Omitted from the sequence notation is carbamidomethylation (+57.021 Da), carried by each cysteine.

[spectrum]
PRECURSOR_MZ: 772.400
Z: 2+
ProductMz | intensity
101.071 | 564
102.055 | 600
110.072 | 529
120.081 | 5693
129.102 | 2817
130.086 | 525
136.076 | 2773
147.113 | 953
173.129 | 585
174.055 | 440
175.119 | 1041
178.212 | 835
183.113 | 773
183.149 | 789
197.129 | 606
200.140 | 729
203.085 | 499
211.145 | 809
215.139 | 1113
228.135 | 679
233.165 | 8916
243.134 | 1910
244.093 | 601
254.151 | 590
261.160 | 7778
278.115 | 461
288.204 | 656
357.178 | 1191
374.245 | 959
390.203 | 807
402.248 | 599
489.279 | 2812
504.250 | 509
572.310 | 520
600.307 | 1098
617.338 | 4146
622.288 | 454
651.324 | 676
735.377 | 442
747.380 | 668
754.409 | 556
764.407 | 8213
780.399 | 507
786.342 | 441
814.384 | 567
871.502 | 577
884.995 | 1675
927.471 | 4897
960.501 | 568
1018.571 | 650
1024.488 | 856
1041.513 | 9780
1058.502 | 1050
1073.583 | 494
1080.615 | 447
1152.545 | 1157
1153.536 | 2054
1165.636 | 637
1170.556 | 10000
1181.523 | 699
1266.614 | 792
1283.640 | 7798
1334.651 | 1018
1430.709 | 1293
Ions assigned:
imm. E 102.055
imm. F 120.081
y1-18 129.102
y1-17 130.086
y1 147.113
b3 374.245
int(LFE) 390.203
int(FEAR) 504.250
y6 814.384
y8-17 1024.488
y8 1041.513
y9-18 1152.545
y9 1170.556
y11 1430.709
Suggested sequence: LLFEARET(ph)MIIK [high] / LFLEARET(ph)MIIK [very low]
The order of two neighbouring residues is in doubt.
Chemical formula: C67H115N16O21PS
Calculated mass: 1542.7881 Da
Intensity explained: 32%
Cleavages seen: 5 of 11

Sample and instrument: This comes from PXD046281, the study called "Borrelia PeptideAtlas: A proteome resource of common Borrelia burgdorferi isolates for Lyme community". Biological source: Borreliella burgdorferi. Experimental condition: run type: fraction series; strain: B31-5A4; extract: total proteome, high pH reversed-phase fractionation; fraction: fraction 12.